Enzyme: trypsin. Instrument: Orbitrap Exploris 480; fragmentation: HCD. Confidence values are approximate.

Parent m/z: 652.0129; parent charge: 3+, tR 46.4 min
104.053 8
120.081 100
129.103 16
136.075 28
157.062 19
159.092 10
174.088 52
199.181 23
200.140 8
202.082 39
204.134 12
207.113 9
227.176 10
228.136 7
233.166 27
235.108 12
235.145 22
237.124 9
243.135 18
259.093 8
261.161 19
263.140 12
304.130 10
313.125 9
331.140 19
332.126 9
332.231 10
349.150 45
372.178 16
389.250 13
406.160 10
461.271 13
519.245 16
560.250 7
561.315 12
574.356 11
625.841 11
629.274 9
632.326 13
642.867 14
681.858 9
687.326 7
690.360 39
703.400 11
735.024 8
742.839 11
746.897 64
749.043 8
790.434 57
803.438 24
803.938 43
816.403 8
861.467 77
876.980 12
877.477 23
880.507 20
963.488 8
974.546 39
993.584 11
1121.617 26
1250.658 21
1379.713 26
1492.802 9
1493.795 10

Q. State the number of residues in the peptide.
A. Peptide length = 17 residues.

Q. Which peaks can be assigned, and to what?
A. y2 +GK at 204.134, y3 +K at 332.231, y4 +E at 461.271, y5 +I at 574.356, y6 +E at 703.400, y7 +S at 790.434, y8 +A at 861.467, y9 +L at 974.546, y10 +F at 1121.617, y10++ at 561.315, y11 +E at 1250.658, y11++ at 625.841, y12 +E at 1379.713, y12++ at 690.360, y13 +I at 1492.802, y13++ at 746.897, y14++ +I at 803.438, y15++ +F at 876.980, b2 +NS at 202.082, b3 +F at 349.150, y1-H2O at 129.103, b3-H2O at 331.140, b3-NH3 at 332.126, b6-NH3 at 687.326, a2 at 174.088, int II-CO at 199.181, int SF-CO at 207.113, int II at 227.176, int FI-CO at 233.166, int SF at 235.108, int IE at 243.135, int EE at 259.093, int FI at 261.161, int IEE at 372.178, int EEF at 406.160, int IEEF at 519.245, immonium F at 120.081, y14++ isotope at 803.938, y15++ isotope at 877.477, y13 isotope at 1493.795

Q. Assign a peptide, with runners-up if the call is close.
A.
- NSFIIEEFLASEIEKGK	0.99

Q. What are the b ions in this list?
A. b2 and b3.

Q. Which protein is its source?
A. D-lactate dehydrogenase (Cytochrome) (Celly_2821, F0RBI8, Cellulophaga lytica), residues 834 to 850.

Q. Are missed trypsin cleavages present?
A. Cleavage was missed after K15, for a total of 1.

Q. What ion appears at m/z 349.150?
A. That's b3 at m/z 349.150, in other words the first 3 residues (NSF), charge 1+.